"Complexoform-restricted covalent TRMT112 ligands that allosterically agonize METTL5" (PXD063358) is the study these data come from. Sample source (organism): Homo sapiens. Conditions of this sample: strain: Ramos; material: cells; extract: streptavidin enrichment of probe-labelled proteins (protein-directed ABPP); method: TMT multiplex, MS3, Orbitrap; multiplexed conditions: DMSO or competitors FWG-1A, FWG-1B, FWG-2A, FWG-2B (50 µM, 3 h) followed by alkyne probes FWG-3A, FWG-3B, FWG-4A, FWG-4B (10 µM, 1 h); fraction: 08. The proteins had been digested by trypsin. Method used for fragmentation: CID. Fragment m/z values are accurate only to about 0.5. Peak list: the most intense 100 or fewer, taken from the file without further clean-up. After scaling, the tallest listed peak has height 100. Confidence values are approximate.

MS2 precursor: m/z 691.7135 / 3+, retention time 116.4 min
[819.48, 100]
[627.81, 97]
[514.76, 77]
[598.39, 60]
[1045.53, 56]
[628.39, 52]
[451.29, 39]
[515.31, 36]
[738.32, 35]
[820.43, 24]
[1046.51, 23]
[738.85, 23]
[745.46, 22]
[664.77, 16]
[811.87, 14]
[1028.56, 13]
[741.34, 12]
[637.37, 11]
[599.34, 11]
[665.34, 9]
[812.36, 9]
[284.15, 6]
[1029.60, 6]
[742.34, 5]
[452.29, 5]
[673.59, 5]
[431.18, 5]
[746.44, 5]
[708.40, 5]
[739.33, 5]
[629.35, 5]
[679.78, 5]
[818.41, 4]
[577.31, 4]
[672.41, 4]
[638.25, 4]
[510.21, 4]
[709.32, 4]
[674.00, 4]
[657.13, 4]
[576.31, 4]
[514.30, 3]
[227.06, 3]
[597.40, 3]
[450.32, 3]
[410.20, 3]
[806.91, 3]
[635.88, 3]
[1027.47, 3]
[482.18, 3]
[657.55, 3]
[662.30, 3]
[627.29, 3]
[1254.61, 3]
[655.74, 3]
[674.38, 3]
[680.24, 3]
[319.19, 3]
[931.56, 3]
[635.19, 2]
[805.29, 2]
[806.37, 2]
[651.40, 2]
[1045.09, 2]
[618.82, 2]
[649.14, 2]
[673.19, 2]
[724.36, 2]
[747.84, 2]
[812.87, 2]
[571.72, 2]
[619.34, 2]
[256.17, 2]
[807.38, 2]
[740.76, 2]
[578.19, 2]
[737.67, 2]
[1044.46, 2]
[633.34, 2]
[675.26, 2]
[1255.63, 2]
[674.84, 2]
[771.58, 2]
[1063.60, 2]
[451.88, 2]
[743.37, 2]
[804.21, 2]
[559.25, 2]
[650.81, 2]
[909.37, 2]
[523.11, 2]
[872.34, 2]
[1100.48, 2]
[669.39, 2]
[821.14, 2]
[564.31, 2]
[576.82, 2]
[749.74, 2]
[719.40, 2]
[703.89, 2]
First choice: [TMTpro]-ANSLEPEPWFFK[TMTpro] (0.99)
Error: -2.0 ppm
Cleavages seen: 7 of 11
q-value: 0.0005
Protein's organism: Homo sapiens
Order taken from the database: A1-S3, L4-E5, P6-E7
What each peak is: 451.29 = y(1) | 514.76 = y(5) 2+ or b(7)-H2O 2+ | 577.31 = b(3) | 578.19 = b(3) isotope | 598.39 = y(2) | 599.34 = y(2) isotope | 627.81 = y(7) 2+ | 664.77 = b(9) 2+ | 672.41 = b(4)-H2O | 738.32 = b(10) 2+ | 745.46 = y(3) | 746.44 = y(3) isotope | 811.87 = b(11) 2+ | 819.48 = b(5) | 820.43 = b(5) isotope | 931.56 = y(4) | 1028.56 = y(5) | 1029.60 = y(5) isotope | 1045.53 = b(7) | 1046.51 = b(7) isotope | 1254.61 = y(7) | 1255.63 = y(7) isotope